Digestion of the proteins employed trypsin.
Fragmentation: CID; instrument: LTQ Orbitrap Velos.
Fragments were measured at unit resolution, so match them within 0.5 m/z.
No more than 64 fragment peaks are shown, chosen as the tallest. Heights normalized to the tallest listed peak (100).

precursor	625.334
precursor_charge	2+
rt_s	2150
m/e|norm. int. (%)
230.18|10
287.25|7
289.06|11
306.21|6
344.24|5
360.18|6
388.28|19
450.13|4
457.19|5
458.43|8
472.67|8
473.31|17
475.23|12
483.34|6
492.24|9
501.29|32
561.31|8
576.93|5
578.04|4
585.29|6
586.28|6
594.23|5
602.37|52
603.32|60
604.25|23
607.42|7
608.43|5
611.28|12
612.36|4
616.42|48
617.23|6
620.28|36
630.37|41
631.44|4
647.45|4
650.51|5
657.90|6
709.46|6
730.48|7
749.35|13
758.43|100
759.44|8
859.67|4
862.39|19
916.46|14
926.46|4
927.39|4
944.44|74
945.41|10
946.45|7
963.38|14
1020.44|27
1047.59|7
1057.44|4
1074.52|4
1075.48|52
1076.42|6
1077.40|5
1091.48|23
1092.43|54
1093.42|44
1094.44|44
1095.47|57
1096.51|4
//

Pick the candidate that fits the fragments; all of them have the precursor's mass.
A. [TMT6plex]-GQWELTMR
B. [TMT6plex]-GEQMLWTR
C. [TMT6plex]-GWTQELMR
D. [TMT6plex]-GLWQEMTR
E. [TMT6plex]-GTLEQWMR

E, peptide [TMT6plex]-GTLEQWMR.

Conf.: 0.99
Peak assignments: b5 at 758.43 | b6 at 944.44 | b7 at 1075.48 | parent-H2O++ at 616.42 | b4 at 630.37 | y4 at 620.28 | b3 at 501.29 | y6 at 862.39 | b2 at 388.28 | a3 at 473.31 | y7 at 963.38 | a6 at 916.46 | y5 at 749.35 | y3-NH3 at 475.23 | y2-NH3 at 289.06 | y3 at 492.24 | b5 isotope at 759.44 | a7 at 1047.59 | a5 at 730.48 | b1 at 287.25 | b3-H2O at 483.34 | a2 at 360.18 | b7 isotope at 1076.42 | y2 at 306.21 | b4 isotope at 631.44 | b6-NH3 at 927.39 | b6-H2O at 926.46 | b7-H2O at 1057.44